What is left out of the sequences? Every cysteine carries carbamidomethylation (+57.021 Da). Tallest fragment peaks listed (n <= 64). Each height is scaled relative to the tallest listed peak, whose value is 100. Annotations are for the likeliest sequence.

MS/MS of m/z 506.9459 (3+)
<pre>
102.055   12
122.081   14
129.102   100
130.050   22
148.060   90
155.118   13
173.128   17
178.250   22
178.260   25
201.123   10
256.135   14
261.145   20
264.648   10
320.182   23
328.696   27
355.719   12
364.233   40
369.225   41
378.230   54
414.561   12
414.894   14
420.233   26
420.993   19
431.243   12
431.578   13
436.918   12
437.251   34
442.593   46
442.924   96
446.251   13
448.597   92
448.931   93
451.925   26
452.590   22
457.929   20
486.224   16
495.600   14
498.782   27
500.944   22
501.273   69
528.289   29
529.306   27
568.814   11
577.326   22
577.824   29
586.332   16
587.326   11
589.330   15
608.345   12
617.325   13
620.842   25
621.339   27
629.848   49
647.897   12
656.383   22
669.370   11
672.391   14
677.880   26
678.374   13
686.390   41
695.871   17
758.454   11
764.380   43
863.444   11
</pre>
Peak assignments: 148.060 [y1] | 501.273 [precursor-NH3^3+] | 378.230 [b6^2+] | 629.848 [b11^2+] | 764.380 [y7] | 686.390 [b12^2+] | 369.225 [b6-H2O^2+] | 528.289 [b4] | 577.824 [b10-H2O^2+ M+1] | 328.696 [b5^2+] | 529.306 [b9^2+] | 621.339 [b11-NH3^2+] | 677.880 [b12-NH3^2+] | 620.842 [b11-H2O^2+] | 320.182 [b5-NH3^2+] | 130.050 [y1-H2O] | 656.383 [b5] | 500.944 [precursor-H2O^3+] | 577.326 [b10-H2O^2+] | 261.145 [y2] | 695.871 [y12^2+] | 173.128 [int. SL-CO] | 586.332 [b10^2+] | 256.135 [b4-NH3^2+] | 102.055 [imm. E] | 863.444 [y8] | 264.648 [b4^2+] | 201.123 [int. SL]
Best hit: KQRDKVSSKNSLE (prob. 99%)
Modified residues: none | Formula: C62H111N21O23 | Matched intensity: 46% | Protein: Heat shock cognate 71 kDa protein (HSPA8, P11142) | Position in protein: 531-543 | Organism: Homo sapiens | Observed mass: 1517.816 Da

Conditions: Species: Homo sapiens. The study examines how ACAD10 and ACAD11 metabolize 4-hydroxy fatty acids and how ACAD10 is internally cleaved during maturation. This dataset contains proteomic analysis of HA-tagged ACAD10 pulled down from HepG2 cells, used to map the internal cleavage site of ACAD10 by searching with trypsin or GluC (semi-specific) digestion settings. The sample: material: cell lysate affinity pull-down; extract: anti-HA pull-down. Proteins were subjected to digestion with Glu-C. Tandem mass spectra were obtained on Orbitrap Fusion Lumos by means of HCD fragmentation.